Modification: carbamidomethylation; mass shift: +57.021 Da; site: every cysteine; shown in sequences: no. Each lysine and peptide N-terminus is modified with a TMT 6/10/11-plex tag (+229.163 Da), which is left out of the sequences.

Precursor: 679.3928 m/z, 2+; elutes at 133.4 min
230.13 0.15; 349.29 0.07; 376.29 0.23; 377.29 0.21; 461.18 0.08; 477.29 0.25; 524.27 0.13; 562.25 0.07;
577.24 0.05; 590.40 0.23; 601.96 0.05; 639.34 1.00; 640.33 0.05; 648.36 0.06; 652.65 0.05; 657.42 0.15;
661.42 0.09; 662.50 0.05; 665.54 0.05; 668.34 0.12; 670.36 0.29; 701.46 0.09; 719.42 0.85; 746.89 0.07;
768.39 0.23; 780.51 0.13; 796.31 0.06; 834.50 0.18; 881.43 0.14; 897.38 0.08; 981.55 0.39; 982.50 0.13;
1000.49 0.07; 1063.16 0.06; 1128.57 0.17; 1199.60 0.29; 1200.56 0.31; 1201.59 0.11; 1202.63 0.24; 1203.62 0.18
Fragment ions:
349.29  a1
376.29  y1
377.29  b1
477.29  y2
524.27  b2
590.40  y3
639.34  b3
640.33  b3 iso1
670.36  precursor-H2O^2
701.46  y4-H2O
719.42  y4
768.39  b4
834.50  y5
881.43  b5
981.55  y6
Best candidate: FFDELTK
Certainty: confident
PTMs: only the fixed ones | Chemical formula: C59[13C]8H102N10[15N]2O17 | Error: +1.1 ppm | Explained intensity: 60% | Bonds covered: 6 of 6 | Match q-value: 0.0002 | Protein match: M-phase phosphoprotein 9 (MPHOSPH9, Q99550) | Residues: 1117-1123 | Taxon: Homo sapiens

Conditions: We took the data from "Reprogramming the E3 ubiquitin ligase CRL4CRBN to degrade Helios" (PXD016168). The sample was sourced from Homo sapiens. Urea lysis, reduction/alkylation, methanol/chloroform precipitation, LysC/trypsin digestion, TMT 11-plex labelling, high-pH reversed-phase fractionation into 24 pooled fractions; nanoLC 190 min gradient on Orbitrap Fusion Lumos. Experimental condition: run type: fraction series; strain: Jurkat; material: cells; health: T-cell acute lymphoblastic leukemia cell line; time: 4 hours; tmt channels: vehicle (DMSO) x3, ALV1 1 µM, ALV2 1 µM; fraction: 5. The digest was prepared with trypsin. MS/MS on Orbitrap Fusion Lumos, fragmentation by CID. Fragment masses are of low resolution, good to about 0.5 m/z.